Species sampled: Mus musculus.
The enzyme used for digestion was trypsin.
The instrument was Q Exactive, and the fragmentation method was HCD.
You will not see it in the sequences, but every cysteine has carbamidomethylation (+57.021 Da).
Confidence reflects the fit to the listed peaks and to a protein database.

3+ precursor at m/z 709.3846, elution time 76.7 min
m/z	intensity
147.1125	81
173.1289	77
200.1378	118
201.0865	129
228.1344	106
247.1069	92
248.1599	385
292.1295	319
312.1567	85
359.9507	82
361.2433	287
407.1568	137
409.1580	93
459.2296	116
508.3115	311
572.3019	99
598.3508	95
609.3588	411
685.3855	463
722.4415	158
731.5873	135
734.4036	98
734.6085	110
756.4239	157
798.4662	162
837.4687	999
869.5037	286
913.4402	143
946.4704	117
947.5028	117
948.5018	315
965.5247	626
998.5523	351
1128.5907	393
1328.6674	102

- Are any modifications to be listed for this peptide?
  Yes, a diglycine remnant of ubiquitin on K3.

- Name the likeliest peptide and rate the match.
  1. LSK[GG]ELLAEYQDLTFLTK (near certain, 99%)

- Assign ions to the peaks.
  837.4687 [y7], 965.5247 [y8], 685.3855 [b5], 609.3588 [y5], 1128.5907 [y9], 248.1599 [y2], 998.5523 [b8], 292.1295 [YQ internal], 948.5018 [y8-NH3], 508.3115 [y4], 361.2433 [y3], 869.5037 [b7], 798.4662 [b6], 722.4415 [y6], 407.1568 [YQD internal], 201.0865 [AE internal], 1328.6674 [y11], 572.3019 [b4], 598.3508 [K[GG]ELL internal], 147.1125 [y1], 173.1289 [a2]

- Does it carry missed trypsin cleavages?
  Missed sites: 0.

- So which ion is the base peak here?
  The m/z 837.4687 peak is y7, meaning the last 7 residues (DLTFLTK), charge 1+.

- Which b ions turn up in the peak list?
  b4, b5, b6, b7 and b8.

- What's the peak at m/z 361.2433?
  The peak at m/z 361.2433 is assigned to y3, which represents the last 3 residues (LTK), charge 1+.